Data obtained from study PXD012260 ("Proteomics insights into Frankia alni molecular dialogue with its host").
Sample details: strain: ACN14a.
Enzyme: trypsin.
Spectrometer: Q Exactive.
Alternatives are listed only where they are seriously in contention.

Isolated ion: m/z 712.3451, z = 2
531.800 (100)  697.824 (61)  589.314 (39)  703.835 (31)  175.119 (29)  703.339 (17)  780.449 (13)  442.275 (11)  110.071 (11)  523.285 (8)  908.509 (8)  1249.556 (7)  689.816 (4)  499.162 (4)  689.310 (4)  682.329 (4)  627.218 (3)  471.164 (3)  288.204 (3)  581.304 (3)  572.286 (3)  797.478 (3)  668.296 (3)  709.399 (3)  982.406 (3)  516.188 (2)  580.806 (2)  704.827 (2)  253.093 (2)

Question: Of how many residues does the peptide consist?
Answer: 13 residues.

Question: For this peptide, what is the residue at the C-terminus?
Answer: Arginine, R.

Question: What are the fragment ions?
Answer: 110.071: imm. H; 175.119: y_1; 253.093: int DH; 442.275: y_4; 471.164: a_4; 499.162: b_4; 523.285: y_10-NH3²⁺; 531.800: y_10²⁺; 580.806: y_11-NH3²⁺; 581.304: y_11-NH3²⁺ iso1; 589.314: y_11²⁺; 627.218: b_5; 703.339: prec-H2O²⁺; 703.835: prec-NH3²⁺; 709.399: y_7-NH3; 780.449: y_8-NH3; 797.478: y_8; 908.509: y_9-NH3; 982.406: b_9; 1249.556: b_12

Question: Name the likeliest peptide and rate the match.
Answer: MDDHQAAGRPAVR
Conf.: very strong
Lower-ranked matches: none close

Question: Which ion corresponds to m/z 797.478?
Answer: The ion observed at m/z 797.478 is y_8. It represents the last 8 residues (AAGRPAVR), charge 1+.

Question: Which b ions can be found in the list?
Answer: b4, b5, b9 and b12.